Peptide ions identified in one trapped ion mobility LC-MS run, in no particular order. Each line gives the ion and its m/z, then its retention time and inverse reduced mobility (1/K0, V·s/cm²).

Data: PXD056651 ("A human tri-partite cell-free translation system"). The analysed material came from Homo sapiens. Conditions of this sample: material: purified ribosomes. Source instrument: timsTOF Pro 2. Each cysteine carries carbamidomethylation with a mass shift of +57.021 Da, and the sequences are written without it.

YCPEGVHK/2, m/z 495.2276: 10.8 min, 1/K0 0.808
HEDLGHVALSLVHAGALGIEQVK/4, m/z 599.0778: 91.8 min, 1/K0 0.882
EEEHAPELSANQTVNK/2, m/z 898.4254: 28.0 min, 1/K0 1.068
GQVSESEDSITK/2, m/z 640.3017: 20.0 min, 1/K0 0.901
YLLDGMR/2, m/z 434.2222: 53.6 min, 1/K0 0.776
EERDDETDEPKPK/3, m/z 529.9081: 9.0 min, 1/K0 0.803
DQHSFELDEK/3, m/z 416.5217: 31.0 min, 1/K0 0.714
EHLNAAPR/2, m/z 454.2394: 10.0 min, 1/K0 0.800
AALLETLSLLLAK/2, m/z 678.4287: 105.3 min, 1/K0 1.021
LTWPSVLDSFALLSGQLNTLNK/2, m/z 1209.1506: 105.6 min, 1/K0 1.334
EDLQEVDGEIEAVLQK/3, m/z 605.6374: 95.4 min, 1/K0 0.850
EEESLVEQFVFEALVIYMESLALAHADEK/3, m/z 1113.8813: 107.0 min, 1/K0 1.249
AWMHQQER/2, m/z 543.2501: 13.2 min, 1/K0 0.870
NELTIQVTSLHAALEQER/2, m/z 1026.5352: 76.7 min, 1/K0 1.225
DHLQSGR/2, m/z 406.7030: 7.0 min, 1/K0 0.740
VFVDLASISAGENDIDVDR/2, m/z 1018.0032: 91.3 min, 1/K0 1.146
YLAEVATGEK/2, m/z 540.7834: 33.3 min, 1/K0 0.831
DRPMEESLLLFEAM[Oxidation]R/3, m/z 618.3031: 84.5 min, 1/K0 0.914
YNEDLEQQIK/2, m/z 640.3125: 39.4 min, 1/K0 0.942
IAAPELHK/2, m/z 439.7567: 25.5 min, 1/K0 0.770
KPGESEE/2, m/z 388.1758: 3.3 min, 1/K0 0.718
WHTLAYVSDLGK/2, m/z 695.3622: 62.2 min, 1/K0 0.970
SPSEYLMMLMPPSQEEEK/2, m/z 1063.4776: 98.0 min, 1/K0 1.172
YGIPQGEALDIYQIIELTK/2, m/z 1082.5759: 104.7 min, 1/K0 1.261